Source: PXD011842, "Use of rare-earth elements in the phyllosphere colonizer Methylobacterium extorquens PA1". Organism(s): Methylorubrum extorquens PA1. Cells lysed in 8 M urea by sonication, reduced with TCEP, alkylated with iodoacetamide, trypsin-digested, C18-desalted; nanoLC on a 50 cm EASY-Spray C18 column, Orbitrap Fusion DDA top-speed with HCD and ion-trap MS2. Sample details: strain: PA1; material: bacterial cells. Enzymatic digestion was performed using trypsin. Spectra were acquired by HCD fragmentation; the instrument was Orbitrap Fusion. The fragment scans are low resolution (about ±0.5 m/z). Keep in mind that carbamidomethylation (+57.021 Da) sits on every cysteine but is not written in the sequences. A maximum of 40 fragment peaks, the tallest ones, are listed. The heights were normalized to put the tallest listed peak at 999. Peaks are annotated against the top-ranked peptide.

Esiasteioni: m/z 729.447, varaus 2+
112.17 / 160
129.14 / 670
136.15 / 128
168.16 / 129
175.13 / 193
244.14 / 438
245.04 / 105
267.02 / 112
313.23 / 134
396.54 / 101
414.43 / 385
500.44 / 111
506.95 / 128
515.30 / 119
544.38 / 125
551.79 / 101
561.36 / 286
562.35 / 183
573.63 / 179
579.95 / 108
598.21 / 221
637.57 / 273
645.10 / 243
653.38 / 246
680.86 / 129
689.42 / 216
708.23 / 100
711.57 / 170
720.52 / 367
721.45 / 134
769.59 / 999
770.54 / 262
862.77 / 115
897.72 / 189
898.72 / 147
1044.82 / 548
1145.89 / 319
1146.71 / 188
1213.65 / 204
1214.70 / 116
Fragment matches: 175.13: y1 +R | 769.59: y7 | 897.72: y8 +K | 1044.82: y9 +F | 1145.89: y10 +T | 637.57: y11++ +K | 313.23: b3 +ALK | 414.43: b4 +T | 561.36: b5 +F | 689.42: b6 +K | 396.54: b4-H2O | 544.38: b5-NH3 | 573.63: y5 or y10++ | 720.52: precursor-H2O++ | 770.54: y7 isotope | 1146.71: y10 isotope
Putative peptide: ALKTFKPVTPSLR (99%)
Mods: none
Explained intensity: 52%
Cleavages seen: 6 of 12
Protein match: Large ribosomal subunit protein uL2 (rplB, A9W4Q4)
Protein's organism: Methylorubrum extorquens
Measured neutral mass: 1456.879 Da
Residues the ladder does not order: A1-L2, P7-L12